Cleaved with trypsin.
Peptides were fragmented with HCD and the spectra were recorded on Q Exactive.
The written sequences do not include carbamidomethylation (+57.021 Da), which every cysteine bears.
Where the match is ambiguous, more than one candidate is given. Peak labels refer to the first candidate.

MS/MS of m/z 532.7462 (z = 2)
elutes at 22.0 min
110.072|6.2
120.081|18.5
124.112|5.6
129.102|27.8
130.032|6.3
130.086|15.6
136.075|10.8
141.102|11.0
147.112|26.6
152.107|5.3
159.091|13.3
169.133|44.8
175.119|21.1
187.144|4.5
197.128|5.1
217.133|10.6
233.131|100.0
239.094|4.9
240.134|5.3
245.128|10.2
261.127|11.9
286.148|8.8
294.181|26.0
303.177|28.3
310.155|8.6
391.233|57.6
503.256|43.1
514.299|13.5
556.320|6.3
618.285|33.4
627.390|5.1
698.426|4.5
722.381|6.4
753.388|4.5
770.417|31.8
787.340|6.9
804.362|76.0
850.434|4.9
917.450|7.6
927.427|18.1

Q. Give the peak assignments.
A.
159.09,imm. W
175.12,y_1+
197.13,b_2-CH4SO+
233.13,a_2+
261.13,b_2+
286.15,y_2-NH3+
303.18,y_2+
503.26,y_4+
618.29,y_5+
787.34,y_6-NH3+
804.36,y_6+
917.45,y_7+

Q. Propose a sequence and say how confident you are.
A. M[+15.9949]IWDAEQR
Confidence: 0.99
Runners-up: none close

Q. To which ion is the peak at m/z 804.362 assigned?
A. You are looking at y_6+ at m/z 804.362, which corresponds to the last 6 residues (WDAEQR), charge 1+.

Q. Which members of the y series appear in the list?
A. y1, y2, y4, y5, y6 and y7.